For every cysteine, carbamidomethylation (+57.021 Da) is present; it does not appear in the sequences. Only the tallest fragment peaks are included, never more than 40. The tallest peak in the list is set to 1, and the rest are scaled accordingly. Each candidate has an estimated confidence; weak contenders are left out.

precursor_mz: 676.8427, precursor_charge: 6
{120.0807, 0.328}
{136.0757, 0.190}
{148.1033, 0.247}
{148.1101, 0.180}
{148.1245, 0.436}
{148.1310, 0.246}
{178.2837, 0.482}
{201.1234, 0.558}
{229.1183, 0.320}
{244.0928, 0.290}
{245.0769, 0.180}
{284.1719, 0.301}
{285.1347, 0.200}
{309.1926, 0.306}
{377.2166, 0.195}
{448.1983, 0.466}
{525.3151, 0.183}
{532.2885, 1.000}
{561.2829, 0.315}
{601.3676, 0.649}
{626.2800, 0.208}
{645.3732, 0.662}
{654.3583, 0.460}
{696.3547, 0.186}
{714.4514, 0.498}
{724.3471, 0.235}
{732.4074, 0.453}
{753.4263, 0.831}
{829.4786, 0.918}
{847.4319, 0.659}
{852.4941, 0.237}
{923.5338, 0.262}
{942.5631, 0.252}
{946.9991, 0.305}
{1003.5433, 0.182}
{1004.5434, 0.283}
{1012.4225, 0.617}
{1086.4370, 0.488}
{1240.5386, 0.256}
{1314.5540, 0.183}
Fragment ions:
284.1719  y_2
525.3151  y_4
654.3583  y_5
753.4263  y_6
377.2166  y_6^2+
852.4941  y_7
923.5338  y_8
946.9991  y_17^2+
1003.5433  y_18^2+
532.2885  b_4
645.3732  b_5
732.4074  b_6
847.4319  b_7
201.1234  internal LS
229.1183  internal LD
245.0769  internal DE
120.0807  F immonium
136.0757  Y immonium
Possible peptides:
- FRLDLSDEEAVHYM[Oxidation]QSLIDESVHALFAAVVEQIHK | fairly confident, 90%
Monoisotopic mass: 4055.0099 Da | Explained intensity: 48% | Backbone bonds with an ion: 12 of 34 | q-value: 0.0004 | Species: Homo sapiens | Precursor neutral mass: 4055.013 Da | Stretches of unproven order: F1-D4, E8-L17, D19-A27, Q32-I33, H34-K35

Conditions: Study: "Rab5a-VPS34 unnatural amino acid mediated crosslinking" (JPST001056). The biological source of the sample is Homo sapiens. Experimental condition: material: SDS-PAGE gel band of crosslinked product (~126 kDa); treatment: crosslinking with Rab5a(Q79L)-GTP carrying BrCO6K at position 84; crosslinking partner: VPS34 complex II. Protease: trypsin. MS/MS acquired on Orbitrap Fusion Lumos.